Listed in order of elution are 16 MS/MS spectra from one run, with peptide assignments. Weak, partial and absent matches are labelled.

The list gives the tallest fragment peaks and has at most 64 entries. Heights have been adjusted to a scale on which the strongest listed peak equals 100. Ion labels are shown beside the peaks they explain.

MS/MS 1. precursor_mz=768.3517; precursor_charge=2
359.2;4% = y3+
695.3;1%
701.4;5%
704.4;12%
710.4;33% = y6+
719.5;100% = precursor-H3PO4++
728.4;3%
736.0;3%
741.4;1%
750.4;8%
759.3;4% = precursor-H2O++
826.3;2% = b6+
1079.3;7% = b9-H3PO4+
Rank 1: [TMT6plex]-SFTSSSPSS[Phospho]PSR (doubtful)

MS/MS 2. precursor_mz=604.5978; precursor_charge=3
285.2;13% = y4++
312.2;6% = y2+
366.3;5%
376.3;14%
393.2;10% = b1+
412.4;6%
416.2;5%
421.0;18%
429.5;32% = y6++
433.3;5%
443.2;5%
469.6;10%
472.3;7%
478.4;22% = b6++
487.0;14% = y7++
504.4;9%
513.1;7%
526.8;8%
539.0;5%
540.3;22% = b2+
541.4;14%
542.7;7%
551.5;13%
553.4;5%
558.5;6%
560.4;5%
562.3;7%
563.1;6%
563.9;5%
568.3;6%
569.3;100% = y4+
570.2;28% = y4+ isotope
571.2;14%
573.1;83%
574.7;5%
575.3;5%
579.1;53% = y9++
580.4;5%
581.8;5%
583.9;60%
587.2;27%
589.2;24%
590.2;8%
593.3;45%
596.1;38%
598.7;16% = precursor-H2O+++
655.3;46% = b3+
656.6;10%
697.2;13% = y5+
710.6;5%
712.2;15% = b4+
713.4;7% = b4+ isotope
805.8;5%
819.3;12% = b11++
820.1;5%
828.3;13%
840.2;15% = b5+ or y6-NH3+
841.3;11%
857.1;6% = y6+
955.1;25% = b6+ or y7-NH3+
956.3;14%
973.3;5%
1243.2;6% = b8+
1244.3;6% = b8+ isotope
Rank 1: [TMT6plex]-YFN[Deamidated]GQDC[Carbamidomethyl]QPC[Carbamidomethyl]HR (confident)
Intensity explained: 45%
From protein: Proprotein convertase subtilisin/kexin type 5 (PCSK5, Q92824)
Location: 776-787

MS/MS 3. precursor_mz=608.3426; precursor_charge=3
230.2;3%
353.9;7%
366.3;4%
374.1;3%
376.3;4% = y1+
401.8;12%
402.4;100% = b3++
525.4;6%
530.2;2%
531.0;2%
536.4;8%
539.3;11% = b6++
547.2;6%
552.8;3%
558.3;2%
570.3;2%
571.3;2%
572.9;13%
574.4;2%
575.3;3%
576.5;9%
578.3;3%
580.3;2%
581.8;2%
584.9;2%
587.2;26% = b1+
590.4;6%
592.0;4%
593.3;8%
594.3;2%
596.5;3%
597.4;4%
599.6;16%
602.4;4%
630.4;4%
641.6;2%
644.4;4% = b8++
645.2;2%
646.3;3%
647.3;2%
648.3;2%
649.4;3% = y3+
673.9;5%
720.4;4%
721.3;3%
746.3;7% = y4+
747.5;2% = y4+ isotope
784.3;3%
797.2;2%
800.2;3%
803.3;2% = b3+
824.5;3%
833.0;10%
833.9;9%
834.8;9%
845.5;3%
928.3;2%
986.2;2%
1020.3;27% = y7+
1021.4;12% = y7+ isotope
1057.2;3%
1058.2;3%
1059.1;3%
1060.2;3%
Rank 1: [TMT6plex]-K[TMT6plex]TN[Deamidated]GGC[Carbamidomethyl]PIC[Carbamidomethyl]K[TMT6plex] (fairly confident)
Intensity explained: 47%
From protein: Histone acetyltransferase p300 (EP300, Q09472)
Location: 1774-1783

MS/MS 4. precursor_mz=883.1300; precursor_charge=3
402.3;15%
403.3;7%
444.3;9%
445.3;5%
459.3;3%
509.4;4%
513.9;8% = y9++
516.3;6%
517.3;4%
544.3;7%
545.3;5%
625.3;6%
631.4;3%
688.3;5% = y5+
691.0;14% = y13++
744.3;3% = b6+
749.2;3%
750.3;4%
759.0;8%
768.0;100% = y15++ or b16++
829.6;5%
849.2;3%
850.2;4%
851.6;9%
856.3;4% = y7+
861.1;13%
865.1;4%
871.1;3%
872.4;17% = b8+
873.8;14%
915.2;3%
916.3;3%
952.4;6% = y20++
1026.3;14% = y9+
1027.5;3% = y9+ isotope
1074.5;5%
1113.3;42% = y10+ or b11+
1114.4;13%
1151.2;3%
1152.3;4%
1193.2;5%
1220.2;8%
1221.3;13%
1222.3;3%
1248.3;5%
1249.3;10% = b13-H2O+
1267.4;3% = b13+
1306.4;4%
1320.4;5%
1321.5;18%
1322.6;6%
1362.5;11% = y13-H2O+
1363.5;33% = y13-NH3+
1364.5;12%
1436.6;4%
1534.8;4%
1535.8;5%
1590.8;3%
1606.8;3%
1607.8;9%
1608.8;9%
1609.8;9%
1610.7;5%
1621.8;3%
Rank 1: [TMT6plex]-GETGAVGAP[Oxidation]GAPGPP[Oxidation]GSP[Oxidation]GPAGPTGK[TMT6plex] (doubtful); [TMT6plex]-GETGAVGAP[Oxidation]GAP[Oxidation]GPPGSP[Oxidation]GPAGPTGK[TMT6plex] (doubtful)
Localization is not certain.

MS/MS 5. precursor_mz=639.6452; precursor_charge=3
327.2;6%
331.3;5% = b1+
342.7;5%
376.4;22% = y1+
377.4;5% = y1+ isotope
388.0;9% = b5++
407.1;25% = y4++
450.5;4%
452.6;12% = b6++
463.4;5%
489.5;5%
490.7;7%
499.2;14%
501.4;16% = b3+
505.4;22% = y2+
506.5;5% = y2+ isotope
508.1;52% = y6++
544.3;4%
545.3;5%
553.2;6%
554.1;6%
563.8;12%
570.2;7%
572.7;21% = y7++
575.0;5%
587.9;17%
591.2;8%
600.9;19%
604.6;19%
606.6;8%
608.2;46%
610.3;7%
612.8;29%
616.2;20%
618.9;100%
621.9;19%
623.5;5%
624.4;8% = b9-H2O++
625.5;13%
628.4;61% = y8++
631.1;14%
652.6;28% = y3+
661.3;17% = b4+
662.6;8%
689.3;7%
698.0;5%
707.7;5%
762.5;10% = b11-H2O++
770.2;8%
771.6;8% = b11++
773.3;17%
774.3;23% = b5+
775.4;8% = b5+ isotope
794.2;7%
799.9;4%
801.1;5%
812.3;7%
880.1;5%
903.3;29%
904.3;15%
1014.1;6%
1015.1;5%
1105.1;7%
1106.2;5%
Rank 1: [TMT6plex]-TAVC[Carbamidomethyl]IEN[Deamidated]SC[Carbamidomethyl]M[Oxidation]EK[TMT6plex] (fairly confident)
Intensity explained: 39%
From protein: Periostin (POSTN, Q15063)
Location: 464-475

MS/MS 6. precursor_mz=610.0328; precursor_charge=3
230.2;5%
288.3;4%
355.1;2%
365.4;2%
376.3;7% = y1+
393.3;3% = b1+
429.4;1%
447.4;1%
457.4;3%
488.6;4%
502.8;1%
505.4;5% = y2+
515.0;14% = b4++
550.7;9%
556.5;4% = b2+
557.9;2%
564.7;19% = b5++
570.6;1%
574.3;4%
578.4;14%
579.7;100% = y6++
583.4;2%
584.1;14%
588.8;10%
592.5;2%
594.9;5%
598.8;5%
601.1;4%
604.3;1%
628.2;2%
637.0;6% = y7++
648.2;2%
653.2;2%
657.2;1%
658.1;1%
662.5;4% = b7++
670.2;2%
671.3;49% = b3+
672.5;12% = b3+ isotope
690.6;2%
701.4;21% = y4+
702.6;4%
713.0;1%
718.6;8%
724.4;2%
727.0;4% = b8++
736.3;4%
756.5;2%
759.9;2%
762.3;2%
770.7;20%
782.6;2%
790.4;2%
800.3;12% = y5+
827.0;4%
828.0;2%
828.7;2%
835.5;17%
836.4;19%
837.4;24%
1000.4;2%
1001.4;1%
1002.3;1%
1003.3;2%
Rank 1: [TMT6plex]-YYN[Deamidated]K[TMT6plex]VPVEK[TMT6plex] (confident)
Intensity explained: 53%
From protein: DNA topoisomerase 1 (TOP1, P11387)
Location: 537-545

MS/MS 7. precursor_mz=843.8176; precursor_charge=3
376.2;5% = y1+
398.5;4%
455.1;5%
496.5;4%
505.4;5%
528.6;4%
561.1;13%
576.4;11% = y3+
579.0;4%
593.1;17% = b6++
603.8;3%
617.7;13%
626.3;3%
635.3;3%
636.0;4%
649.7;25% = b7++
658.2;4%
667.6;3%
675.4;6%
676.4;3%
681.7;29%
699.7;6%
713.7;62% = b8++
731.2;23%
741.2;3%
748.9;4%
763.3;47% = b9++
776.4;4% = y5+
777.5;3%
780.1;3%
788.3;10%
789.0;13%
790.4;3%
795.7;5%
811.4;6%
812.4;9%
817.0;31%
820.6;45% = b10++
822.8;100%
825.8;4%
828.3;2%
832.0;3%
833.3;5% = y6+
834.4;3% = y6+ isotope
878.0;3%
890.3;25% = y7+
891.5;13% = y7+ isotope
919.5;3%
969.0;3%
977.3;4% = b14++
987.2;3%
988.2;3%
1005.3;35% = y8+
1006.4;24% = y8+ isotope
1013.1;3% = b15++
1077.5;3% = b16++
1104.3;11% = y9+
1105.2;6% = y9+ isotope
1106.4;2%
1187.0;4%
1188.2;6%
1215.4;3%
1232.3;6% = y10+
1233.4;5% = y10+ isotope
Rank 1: [TMT6plex]-K[TMT6plex]AHLM[Oxidation]EIQVN[Deamidated]GGTVAEK[TMT6plex] (fairly confident)
Intensity explained: 49%
From protein: Large ribosomal subunit protein uL3 (RPL3, P39023)
Location: 177-193

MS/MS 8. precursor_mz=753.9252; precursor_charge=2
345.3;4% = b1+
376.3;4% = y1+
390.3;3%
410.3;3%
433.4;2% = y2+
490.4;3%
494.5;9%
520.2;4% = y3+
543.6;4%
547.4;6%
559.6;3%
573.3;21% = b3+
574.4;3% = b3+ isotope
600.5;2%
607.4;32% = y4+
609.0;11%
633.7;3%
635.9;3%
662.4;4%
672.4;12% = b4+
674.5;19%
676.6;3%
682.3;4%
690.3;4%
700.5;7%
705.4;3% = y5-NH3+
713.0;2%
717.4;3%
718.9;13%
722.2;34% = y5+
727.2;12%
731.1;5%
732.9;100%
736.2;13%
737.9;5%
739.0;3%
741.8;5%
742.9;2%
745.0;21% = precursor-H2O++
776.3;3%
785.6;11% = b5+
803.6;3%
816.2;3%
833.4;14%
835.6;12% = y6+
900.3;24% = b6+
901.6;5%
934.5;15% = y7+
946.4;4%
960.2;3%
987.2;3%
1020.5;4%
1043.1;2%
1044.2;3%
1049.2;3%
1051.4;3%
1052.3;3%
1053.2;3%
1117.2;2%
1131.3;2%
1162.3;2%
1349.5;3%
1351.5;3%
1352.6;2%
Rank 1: [TMT6plex]-DIDVLN[Deamidated]SSGK[TMT6plex] (confident)
Intensity explained: 38%
From protein: SWI/SNF-related matrix-associated actin-dependent regulator of chromatin subfamily A member 1 (SMARCA1, P28370)
Location: 434-443

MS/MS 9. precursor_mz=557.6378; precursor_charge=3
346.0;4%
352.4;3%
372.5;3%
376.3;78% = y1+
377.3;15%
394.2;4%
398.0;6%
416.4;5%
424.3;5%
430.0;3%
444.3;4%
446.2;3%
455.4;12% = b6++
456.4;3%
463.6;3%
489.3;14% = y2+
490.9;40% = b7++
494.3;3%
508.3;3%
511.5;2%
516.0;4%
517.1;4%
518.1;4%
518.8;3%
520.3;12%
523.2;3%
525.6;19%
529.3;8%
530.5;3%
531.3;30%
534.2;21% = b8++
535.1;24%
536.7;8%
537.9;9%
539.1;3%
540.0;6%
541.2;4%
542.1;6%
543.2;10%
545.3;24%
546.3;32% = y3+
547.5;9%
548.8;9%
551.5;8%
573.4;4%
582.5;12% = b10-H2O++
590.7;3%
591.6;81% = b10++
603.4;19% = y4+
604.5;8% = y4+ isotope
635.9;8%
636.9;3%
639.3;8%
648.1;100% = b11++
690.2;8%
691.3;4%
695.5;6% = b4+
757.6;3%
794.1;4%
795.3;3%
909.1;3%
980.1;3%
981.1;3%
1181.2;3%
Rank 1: [TMT6plex]-FASC[Carbamidomethyl]VDASGGLK[TMT6plex] picked at isotope +1 (confident)
Intensity explained: 56%
From protein: RNA-binding protein 12B (RBM12B, Q8IXT5)
Location: 201-212

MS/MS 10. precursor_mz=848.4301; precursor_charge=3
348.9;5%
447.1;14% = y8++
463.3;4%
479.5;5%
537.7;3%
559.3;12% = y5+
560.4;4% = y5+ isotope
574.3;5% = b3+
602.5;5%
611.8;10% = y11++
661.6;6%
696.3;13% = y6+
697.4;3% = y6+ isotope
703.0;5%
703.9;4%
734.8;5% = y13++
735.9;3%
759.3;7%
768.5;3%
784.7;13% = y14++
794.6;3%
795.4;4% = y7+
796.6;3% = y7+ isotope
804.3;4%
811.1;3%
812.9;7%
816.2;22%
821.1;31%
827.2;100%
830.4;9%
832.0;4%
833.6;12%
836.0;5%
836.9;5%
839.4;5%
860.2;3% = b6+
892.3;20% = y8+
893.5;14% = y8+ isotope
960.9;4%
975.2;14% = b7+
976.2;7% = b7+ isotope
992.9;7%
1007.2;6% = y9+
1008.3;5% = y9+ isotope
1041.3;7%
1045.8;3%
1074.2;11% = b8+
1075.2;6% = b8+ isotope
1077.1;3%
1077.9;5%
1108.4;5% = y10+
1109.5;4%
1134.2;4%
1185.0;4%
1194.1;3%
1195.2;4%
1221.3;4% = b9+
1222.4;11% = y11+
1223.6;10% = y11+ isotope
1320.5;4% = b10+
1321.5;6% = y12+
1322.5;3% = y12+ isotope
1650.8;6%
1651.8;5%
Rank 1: [TMT6plex]-DTQGQTDVM[Oxidation]VNTDPVHGLLTR picked at isotope +1 (confident)
Intensity explained: 40%
From protein: KN motif and ankyrin repeat domain-containing protein 4 (KANK4, Q5T7N3)
Location: 405-425

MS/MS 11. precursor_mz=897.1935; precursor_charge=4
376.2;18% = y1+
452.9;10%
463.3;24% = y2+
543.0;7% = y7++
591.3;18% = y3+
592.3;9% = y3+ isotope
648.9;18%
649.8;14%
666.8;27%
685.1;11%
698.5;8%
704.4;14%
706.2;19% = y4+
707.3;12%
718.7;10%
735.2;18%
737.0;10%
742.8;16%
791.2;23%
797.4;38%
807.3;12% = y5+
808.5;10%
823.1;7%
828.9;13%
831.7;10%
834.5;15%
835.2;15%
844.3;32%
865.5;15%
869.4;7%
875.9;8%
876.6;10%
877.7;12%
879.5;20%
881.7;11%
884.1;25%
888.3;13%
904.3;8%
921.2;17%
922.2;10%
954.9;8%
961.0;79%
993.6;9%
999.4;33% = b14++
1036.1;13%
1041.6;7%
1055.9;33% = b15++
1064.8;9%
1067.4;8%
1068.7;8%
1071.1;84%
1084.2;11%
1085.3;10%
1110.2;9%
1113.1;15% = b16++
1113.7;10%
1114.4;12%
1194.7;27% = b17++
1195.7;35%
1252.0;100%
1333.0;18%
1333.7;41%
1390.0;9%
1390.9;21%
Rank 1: [TMT6plex]-SVYEDDDNEATGNK[TMT6plex]IDYIYNTDQSK[TMT6plex] picked at isotope +1 (tentative); [TMT6plex]-SVYEDDDNEATGN[Deamidated]K[TMT6plex]IDYIYNTDQSK[TMT6plex] (doubtful); [TMT6plex]-SVYEDDDN[Deamidated]EATGNK[TMT6plex]IDYIYNTDQSK[TMT6plex] (doubtful)

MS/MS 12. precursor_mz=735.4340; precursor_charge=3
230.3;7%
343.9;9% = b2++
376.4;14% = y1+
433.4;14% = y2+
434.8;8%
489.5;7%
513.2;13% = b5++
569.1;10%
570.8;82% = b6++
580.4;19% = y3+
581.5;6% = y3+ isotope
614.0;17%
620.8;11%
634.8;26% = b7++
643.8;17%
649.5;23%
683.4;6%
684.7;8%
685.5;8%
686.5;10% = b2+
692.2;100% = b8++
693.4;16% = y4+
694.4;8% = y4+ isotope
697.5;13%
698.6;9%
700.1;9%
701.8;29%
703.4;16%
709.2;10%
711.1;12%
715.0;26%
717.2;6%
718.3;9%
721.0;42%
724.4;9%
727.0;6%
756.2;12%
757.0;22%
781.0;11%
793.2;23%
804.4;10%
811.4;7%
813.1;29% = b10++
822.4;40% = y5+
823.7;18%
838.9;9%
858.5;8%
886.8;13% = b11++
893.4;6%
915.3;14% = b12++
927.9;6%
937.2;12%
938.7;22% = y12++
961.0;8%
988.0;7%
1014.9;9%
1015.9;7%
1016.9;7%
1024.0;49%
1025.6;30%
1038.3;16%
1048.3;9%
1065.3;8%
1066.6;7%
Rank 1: [TMT6plex]-VK[TMT6plex]PLQDQN[Deamidated]ELFGK[TMT6plex] (tentative); [TMT6plex]-VK[TMT6plex]PLQ[Deamidated]DQNELFGK[TMT6plex] (tentative)
Localization is not certain.
From protein: Splicing factor 3A subunit 3 (SF3A3, Q12874)
Location: 200-212

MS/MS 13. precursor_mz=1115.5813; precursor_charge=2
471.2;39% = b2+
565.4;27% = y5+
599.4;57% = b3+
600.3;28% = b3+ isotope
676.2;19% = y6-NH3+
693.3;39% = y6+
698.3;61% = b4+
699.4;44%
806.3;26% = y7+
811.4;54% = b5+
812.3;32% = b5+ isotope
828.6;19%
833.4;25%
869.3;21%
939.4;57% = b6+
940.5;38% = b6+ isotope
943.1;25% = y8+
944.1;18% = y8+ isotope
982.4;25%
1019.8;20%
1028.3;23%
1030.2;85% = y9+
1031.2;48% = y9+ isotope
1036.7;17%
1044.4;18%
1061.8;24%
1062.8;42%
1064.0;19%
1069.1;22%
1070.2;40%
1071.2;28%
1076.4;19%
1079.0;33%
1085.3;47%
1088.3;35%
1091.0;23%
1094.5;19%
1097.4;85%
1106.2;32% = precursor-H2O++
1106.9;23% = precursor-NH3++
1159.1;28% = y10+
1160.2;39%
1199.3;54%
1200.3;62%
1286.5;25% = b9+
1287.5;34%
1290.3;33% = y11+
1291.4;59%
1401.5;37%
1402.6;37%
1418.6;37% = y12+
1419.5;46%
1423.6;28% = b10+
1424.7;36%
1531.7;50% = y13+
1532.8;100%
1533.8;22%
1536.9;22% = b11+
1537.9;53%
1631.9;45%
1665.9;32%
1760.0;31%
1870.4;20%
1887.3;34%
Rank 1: [TMT6plex]-LQQVLQMESHIQSTSDR picked at isotope +1 (confident)
Intensity explained: 40%
From protein: Importin subunit beta-1 (KPNB1, Q14974)
Location: 558-574

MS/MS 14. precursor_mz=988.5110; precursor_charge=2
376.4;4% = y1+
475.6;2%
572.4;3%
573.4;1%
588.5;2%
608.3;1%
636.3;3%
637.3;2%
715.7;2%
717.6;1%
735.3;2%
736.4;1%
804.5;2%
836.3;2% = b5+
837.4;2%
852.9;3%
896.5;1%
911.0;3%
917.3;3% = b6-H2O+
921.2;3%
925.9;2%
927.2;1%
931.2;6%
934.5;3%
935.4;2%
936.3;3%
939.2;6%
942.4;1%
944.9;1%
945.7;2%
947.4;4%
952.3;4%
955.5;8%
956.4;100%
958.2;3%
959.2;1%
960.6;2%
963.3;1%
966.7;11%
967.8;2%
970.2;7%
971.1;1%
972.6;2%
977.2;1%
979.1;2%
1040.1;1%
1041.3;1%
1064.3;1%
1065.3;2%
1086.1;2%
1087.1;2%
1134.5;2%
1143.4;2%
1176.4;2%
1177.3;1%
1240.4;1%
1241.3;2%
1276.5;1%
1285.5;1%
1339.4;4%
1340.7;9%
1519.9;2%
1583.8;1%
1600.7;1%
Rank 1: [TMT6plex]-YGWVTVEC[Carbamidomethyl]DM[Oxidation]LK[TMT6plex] picked at isotope +1 (tentative)

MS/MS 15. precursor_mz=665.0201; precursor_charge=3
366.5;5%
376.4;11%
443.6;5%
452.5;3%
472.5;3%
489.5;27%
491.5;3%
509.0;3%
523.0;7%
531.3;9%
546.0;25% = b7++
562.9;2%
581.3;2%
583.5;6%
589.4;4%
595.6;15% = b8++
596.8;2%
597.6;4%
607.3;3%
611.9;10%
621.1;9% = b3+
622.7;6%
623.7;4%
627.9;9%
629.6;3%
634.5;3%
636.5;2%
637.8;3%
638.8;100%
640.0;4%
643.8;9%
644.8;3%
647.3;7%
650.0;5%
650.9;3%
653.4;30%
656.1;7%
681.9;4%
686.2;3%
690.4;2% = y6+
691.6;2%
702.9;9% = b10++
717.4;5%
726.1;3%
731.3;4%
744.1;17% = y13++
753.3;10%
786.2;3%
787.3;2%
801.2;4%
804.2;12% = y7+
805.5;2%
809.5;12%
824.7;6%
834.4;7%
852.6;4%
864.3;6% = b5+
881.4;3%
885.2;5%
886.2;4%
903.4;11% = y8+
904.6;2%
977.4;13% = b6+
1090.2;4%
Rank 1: [TMT6plex]-YIN[Deamidated]ENLIVNTDELGR (tentative); [TMT6plex]-YINEN[Deamidated]LIVNTDELGR (doubtful)
Localization is not certain.
From protein: T-complex protein 1 subunit alpha (TCP1, P17987)
Location: 131-145

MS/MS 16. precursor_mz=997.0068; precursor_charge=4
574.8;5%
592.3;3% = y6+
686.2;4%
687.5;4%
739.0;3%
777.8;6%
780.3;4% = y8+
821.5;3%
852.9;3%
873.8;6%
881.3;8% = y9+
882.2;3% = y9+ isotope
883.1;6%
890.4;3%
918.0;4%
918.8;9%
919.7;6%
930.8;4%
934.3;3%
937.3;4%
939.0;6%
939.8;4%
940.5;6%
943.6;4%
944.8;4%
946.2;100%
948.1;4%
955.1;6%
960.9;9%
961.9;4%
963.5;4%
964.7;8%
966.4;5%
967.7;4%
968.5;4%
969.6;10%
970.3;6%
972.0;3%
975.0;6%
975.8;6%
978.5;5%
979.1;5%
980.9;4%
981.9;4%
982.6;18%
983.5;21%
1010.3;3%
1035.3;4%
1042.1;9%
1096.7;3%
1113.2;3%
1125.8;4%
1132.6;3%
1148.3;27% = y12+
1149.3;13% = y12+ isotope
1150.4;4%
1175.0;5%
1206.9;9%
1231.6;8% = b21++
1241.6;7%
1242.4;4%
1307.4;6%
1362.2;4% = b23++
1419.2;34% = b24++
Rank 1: [TMT6plex]-K[TMT6plex]LNSSGGGDSDMAAAQP[Oxidation]GTEIFNLPAVTTSGSVSSR picked at isotope +1 (tentative); [TMT6plex]-K[TMT6plex]LNSSGGGDSDM[Oxidation]AAAQPGTEIFNLPAVTTSGSVSSR picked at isotope +1 (tentative)
Localization is not certain.
From protein: Nuclear receptor corepressor 1 (NCOR1, O75376)
Location: 2215-2250

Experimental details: The sample analysed here came from Homo sapiens. The enzyme used for digestion was trypsin. For these measurements the instrument was Orbitrap Fusion and fragmentation was done by CID. Fragment m/z values are accurate only to about 0.5.